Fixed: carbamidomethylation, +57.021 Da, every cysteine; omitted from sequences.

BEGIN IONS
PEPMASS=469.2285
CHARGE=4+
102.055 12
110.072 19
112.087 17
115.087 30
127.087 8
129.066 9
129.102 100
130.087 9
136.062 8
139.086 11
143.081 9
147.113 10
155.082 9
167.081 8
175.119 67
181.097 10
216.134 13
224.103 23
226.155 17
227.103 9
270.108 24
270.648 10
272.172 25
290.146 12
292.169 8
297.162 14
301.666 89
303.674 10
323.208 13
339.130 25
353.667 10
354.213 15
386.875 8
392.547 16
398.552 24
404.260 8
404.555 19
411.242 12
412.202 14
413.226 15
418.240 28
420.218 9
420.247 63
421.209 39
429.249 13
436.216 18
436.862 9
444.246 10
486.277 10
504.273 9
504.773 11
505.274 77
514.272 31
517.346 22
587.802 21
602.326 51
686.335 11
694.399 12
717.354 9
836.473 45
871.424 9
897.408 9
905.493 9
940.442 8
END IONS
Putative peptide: AANRTPPKS(ph)PGDPSKDR
Reliability: high, 90%
Other candidates: AANRT(ph)PPKSPGDPSKDR - very low, 5%
Same sequence; the site is what is uncertain.
Modifications: phosphorylation on S9; Elemental formula: C74H125N26O29P; Matched intensity: 50%; Cleavages seen: 11 of 16
Identified fragments (best match): 301.666 -> y5(2+), 505.274 -> y4, 175.119 -> y1, 602.326 -> y5, 836.473 -> b8, 514.272 -> b5, 115.087 -> a2, 418.240 -> y3, 270.108 -> int PGD, 587.802 -> b12-H3PO4(2+), 436.216 -> y8(2+), 226.155 -> int PK, 112.087 -> Imm-R-NH3, 413.226 -> b4, 297.162 -> b6-H2O(2+), 216.134 -> int SK, 323.208 -> int PPK, 290.146 -> y2, 486.277 -> a5, 871.424 -> y8, 143.081 -> b2, 905.493 -> b9-H3PO4, 155.082 -> int PG, 717.354 -> y6, 127.087 -> int PG-CO, 940.442 -> y9-H3PO4

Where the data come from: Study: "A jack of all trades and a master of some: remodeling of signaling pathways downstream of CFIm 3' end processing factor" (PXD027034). Species: Homo sapiens. The sample: material: cultured cells (cell line). Recorded on Q Exactive HF.